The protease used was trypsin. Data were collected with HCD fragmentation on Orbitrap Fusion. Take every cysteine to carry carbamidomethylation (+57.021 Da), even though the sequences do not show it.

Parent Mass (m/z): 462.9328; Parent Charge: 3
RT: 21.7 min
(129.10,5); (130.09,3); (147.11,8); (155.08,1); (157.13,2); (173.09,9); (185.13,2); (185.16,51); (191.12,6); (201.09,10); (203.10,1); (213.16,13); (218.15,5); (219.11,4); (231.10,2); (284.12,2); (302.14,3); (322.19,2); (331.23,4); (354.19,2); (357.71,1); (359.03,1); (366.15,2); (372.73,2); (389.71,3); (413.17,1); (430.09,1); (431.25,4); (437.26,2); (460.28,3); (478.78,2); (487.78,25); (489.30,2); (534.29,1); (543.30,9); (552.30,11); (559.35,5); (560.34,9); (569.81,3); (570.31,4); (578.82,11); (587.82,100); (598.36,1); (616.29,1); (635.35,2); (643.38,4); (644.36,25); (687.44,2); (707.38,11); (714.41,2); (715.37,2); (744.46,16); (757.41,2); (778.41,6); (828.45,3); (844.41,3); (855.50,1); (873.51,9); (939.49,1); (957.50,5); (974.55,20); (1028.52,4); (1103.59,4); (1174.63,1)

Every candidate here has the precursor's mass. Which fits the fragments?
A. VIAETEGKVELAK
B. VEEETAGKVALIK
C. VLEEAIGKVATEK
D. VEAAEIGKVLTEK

It's A: VIAETEGKVELAK.

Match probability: 0.99
Annotated peaks:
* 147.11 = y1+
* 218.15 = y2+
* 331.23 = y3+
* 460.28 = y4+
* 559.35 = y5+
* 687.44 = y6+
* 744.46 = y7+
* 372.73 = y7++
* 873.51 = y8+
* 437.26 = y8++
* 974.55 = y9+
* 487.78 = y9++
* 1103.59 = y10+
* 552.30 = y10++
* 1174.63 = y11+
* 587.82 = y11++
* 644.36 = y12++
* 213.16 = b2+
* 828.45 = b8+
* 129.10 = y1-H2O+
* 130.09 = y1-NH3+
* 855.50 = y8-H2O+
* 478.78 = y9-H2O++
* 543.30 = y10-H2O++
* 578.82 = y11-H2O++
* 635.35 = y12-H2O++
* 185.16 = a2+
* 157.13 = int(IA-CO)
* 173.09 = int(AE-CO)
* 185.13 = int(IA)
* 201.09 = int(AE)
* 203.10 = int(ET-CO)
* 231.10 = int(ET)
* 284.12 = int(AET-H2O)
* 302.14 = int(AET)